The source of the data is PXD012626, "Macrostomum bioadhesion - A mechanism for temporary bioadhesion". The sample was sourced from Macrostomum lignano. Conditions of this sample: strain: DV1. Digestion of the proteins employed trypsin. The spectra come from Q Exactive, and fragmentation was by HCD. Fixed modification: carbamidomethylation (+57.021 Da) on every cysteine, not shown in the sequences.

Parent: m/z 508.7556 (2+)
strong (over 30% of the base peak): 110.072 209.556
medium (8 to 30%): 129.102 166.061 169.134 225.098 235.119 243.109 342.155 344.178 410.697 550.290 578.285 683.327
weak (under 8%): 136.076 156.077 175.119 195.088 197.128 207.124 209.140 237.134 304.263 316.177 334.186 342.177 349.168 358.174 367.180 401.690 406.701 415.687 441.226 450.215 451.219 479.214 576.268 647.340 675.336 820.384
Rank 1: VPHGFHVHS
Estimated confidence: 95%
Other contenders: none close
Formula: C47H65N15O11 | Theoretical neutral mass: 1015.4988 Da | Explained intensity: 65% | From protein: Uncharacterized protein (BOX15_Mlig008221g3, A0A267E287) | Location: 100-108 | Neutral mass: 1015.497 Da | Residues whose order the peaks leave open: V1-P2, G4-H6, H8-S9
Fragment assignments: 110.072 imm H, 243.109 y2, 225.098 y2-18, 342.155 int. HGF, 235.119 int. PH, 410.697 y7^2, 169.134 a2, 683.327 y6, 441.226 int. GFHV, 479.214 int. HGFH, 197.128 b2, 675.336 b6, 195.088 int. HG, 820.384 y7, 237.134 int. HV, 401.690 y7-18^2, 207.124 int. PH-28, 576.268 int. PHGFH, 342.177 y3, 334.186 b3, 647.340 a6, 209.140 int. HV-28, 316.177 b3-18, 450.215 y8-18^2